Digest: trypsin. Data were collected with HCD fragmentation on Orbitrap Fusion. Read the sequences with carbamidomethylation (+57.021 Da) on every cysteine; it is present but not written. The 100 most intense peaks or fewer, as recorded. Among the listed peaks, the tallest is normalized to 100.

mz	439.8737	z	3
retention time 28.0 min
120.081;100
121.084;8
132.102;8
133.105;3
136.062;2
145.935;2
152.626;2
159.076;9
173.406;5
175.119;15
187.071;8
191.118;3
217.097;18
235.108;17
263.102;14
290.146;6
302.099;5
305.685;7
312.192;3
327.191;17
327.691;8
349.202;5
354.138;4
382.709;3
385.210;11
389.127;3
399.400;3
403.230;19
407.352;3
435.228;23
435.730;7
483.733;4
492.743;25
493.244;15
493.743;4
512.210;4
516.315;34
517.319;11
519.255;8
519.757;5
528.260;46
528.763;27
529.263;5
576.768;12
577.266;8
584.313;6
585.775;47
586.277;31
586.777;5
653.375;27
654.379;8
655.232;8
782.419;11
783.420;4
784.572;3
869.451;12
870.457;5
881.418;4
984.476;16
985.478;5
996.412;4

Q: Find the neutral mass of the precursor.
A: 1316.599 Da. Working: subtract the proton mass 1.00728 from the m/z, then multiply by 3.

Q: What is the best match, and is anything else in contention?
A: FDAN[+0.9840]SEHLLDR (confident)

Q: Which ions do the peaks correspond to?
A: 120.081 -> imm. F | 585.775 -> y(10)^2 | 528.260 -> y(9)^2 | 516.315 -> y(4) | 586.277 -> y(10)^2 iso1 | 653.375 -> y(5) | 528.763 -> y(9)^2 iso1 | 492.743 -> y(8)^2 | 435.228 -> y(7)^2 | 403.230 -> y(3) | 327.191 -> y(5)^2 | 235.108 -> a(2) | 984.476 -> y(8) | 175.119 -> y(1) | 493.244 -> y(8)^2 iso1 | 263.102 -> b(2) | 576.768 -> y(10)-H2O^2 | 869.451 -> y(7) | 517.319 -> y(4) iso1 | 782.419 -> y(6) | 159.076 -> int. DA-CO | 519.255 -> y(9)-H2O^2 | 577.266 -> y(10)-H2O^2 iso1 | 121.084 -> imm. F iso1 | 327.691 -> y(5)^2 iso1 | 654.379 -> y(5) iso1 | 187.071 -> int. DA | 435.730 -> y(7)^2 iso1 | 290.146 -> y(2) | 870.457 -> y(7) iso1 | 529.263 -> y(9)^2 iso2 | 302.099 -> int. DAN[+0.9840] | 985.478 -> y(8) iso1 | 586.777 -> y(10)^2 iso2 | 519.757 -> y(9)-H2O^2 iso1 | 483.733 -> y(8)-H2O^2 | 783.420 -> y(6) iso1 | 493.743 -> y(8)^2 iso2 | 382.709 -> y(6)-H2O^2

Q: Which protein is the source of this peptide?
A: Isoleucine--tRNA ligase (ileS, A0A0D8FWJ5), residues 699 to 709.

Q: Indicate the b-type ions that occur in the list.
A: b2.

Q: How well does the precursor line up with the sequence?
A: The calculated m/z equals 439.8738; accordingly, the error equals -0.3 ppm.

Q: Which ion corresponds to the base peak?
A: m/z 120.081 represents imm. F, namely the immonium ion of phenylalanine.